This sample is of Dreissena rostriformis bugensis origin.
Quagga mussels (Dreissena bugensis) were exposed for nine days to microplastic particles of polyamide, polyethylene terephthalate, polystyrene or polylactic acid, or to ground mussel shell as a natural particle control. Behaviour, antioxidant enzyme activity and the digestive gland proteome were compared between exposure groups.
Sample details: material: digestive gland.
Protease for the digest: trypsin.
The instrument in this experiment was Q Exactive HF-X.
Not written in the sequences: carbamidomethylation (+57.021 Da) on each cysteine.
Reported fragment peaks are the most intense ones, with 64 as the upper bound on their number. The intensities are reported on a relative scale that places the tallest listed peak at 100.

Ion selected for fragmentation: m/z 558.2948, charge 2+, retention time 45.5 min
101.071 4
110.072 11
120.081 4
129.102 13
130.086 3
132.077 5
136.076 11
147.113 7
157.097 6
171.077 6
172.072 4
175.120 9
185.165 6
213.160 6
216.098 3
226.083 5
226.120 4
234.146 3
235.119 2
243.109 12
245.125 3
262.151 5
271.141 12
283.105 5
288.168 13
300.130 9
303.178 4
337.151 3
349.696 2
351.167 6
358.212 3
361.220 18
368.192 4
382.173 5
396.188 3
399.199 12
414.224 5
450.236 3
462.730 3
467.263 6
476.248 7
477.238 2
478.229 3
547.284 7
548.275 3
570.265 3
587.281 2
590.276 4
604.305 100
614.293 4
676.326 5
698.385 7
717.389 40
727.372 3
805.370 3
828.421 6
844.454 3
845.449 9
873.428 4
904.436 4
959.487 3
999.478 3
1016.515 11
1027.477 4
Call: VGNQIGADVSR
Confidence: near certain, 99%
Mods: none | Theoretical neutral mass: 1114.5731 Da | Error: +1.8 ppm | Intensity explained: 63% | Source protein: Phytanoyl-CoA dioxygenase (DPMN_149066, A0A9D4FCX6) | Protein positions: 16-26 | Observed mass: 1114.575 Da | Order taken from the database: none
Annotated peaks: 604.305 y6 | 717.389 y7 | 361.220 y3 | 129.102 a2 | 399.199 b4 | 243.109 internal NQ | 271.141 b3 | 1016.515 y10 | 300.130 internal GNQ | 845.449 y8 | 175.120 y1 | 476.248 y4 | 547.284 y5 | 828.421 y8-NH3 | 157.097 b2 | 382.173 b4-NH3 | 262.151 y2 | 414.224 y8-H2O++ | 101.071 imm(Q) | 172.072 internal GN | 999.478 y10-NH3 | 245.125 y2-NH3 | 959.487 y9 | 587.281 y6-NH3